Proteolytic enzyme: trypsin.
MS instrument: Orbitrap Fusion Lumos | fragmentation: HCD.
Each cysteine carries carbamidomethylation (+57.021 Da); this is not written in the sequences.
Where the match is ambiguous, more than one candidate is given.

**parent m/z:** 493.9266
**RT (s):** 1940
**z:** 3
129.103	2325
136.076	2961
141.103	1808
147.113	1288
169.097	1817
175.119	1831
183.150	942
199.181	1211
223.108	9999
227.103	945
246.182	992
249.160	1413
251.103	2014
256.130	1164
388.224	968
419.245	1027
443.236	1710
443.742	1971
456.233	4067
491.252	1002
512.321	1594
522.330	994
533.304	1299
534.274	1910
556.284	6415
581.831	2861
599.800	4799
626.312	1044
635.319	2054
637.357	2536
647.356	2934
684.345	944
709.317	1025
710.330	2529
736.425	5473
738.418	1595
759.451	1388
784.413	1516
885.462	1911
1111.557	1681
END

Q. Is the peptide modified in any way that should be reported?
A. No reportable modification.

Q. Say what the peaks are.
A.
m/z 175.119: y1 +R
m/z 419.245: y3 +ML
m/z 534.274: y4 +D
m/z 647.356: y5 +L
m/z 784.413: y6 +H
m/z 885.462: y7 +T
m/z 443.236: y7++
m/z 1111.557: y9 +PE
m/z 556.284: y9++
m/z 599.800: y10++ +S
m/z 635.319: y11++ +A
m/z 456.233: y12+++ +P
m/z 626.312: y11-H2O++
m/z 183.150: a2
m/z 256.130: int(PAS)

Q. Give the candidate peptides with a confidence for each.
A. LPASPETHLDMLR (99%)